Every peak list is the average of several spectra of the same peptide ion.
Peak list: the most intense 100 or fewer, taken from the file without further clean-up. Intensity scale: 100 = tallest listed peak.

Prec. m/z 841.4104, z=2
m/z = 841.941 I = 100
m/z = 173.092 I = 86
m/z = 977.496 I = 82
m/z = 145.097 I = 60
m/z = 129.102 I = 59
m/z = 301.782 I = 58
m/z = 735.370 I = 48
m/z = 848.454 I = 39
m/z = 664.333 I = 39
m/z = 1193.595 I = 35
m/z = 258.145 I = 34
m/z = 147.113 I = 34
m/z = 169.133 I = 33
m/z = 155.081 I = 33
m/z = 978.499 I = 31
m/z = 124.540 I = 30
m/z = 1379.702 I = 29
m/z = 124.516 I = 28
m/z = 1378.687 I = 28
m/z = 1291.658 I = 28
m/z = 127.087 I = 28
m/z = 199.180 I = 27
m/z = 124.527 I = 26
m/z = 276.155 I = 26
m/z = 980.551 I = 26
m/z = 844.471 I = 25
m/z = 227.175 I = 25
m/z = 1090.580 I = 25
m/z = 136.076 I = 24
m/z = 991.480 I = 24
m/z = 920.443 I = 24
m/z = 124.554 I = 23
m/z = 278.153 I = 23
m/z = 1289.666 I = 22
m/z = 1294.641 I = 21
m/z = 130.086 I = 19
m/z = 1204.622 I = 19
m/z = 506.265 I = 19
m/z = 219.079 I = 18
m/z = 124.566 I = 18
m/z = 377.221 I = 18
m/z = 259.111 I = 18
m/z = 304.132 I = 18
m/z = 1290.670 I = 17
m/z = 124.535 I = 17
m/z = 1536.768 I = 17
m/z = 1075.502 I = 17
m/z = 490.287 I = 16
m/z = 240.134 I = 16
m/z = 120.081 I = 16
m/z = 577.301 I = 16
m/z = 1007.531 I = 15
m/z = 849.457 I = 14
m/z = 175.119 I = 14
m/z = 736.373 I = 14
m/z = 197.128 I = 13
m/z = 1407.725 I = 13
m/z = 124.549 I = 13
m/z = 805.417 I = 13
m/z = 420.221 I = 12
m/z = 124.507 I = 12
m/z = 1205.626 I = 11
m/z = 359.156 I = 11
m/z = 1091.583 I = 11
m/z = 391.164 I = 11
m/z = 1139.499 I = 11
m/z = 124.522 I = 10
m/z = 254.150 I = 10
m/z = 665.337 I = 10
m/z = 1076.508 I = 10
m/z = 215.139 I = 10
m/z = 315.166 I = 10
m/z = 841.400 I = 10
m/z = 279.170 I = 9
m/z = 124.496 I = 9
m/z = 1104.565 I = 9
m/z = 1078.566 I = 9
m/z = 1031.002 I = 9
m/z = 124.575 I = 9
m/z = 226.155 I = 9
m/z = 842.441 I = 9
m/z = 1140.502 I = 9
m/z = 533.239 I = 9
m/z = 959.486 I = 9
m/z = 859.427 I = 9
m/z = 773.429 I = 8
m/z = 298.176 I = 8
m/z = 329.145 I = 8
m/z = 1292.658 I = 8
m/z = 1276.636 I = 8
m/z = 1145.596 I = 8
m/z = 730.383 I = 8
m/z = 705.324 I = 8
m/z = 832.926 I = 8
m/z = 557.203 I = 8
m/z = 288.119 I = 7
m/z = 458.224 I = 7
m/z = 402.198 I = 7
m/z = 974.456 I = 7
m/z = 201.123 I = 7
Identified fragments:
y1	147.113
y2	278.153
y3	377.221
y4	506.265
y5	577.301
y6	664.333
y7	735.370
y8	848.454
y9	977.496
y10	1090.580
y11	1204.622
y12	1291.658
y13	1378.687
b2	173.092
b3	304.132
b4	391.164
b7	705.324
y1-H2O	129.102
y1-NH3	130.086
y9-H2O	959.486
b2-H2O	155.081
a2	145.097
precursor^2+	841.400
SAE internal	288.119
SNI internal	315.166
ASAE internal	359.156
SSNI internal	402.198
y6 13C	665.337
y7 13C	736.373
y8 13C	849.457
y9 13C	978.499
y10 13C	1091.583
y11 13C	1205.626
y12 13C	1292.658
y13 13C	1379.702
Peptide: TAMSSNIELASAEVMK - very strong, 99%
Modified residues: none | Explained intensity: 44% | From protein: Arginine exporter protein ArgO (argO, P11667) | Order not fixed by the main ion series: T1-A2

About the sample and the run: Biological source: Escherichia coli. Fragmentation method: HCD.